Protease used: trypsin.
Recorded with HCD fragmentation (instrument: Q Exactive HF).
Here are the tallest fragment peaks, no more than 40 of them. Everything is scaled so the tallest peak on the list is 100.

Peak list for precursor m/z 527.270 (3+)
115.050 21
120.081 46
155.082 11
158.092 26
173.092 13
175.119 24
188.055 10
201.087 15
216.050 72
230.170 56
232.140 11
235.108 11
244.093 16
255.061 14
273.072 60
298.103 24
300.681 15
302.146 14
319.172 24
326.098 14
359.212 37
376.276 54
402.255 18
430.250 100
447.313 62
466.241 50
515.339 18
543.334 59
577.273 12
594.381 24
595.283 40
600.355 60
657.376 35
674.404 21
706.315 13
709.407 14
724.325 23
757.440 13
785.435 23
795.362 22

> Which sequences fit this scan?
(+229.16)-EALGGQAEEFSGR
Match confidence: confident
Lower-ranked matches: none

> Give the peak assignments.
175.119	y1
232.140	y2
319.172	y3
466.241	y4
595.283	y5
724.325	y6
795.362	y7
359.212	b1
430.250	b2
543.334	b3
600.355	b4
657.376	b5
785.435	b6
158.092	y1-NH3
302.146	y3-NH3
577.273	y5-H2O
706.315	y6-H2O
402.255	a2
515.339	a3
757.440	a6
115.050	internal GG
173.092	internal AE-CO
201.087	internal AE
235.108	internal FS
120.081	F immonium
230.170	intact tag

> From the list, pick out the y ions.
y1, y2, y3, y4, y5, y6 and y7.

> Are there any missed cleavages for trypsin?
None were missed.

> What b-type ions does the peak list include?
b1, b2, b3, b4, b5 and b6.

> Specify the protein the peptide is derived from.
Cytochrome P450 2S1 (CYP2S1, Q96SQ9), residues 89 to 101.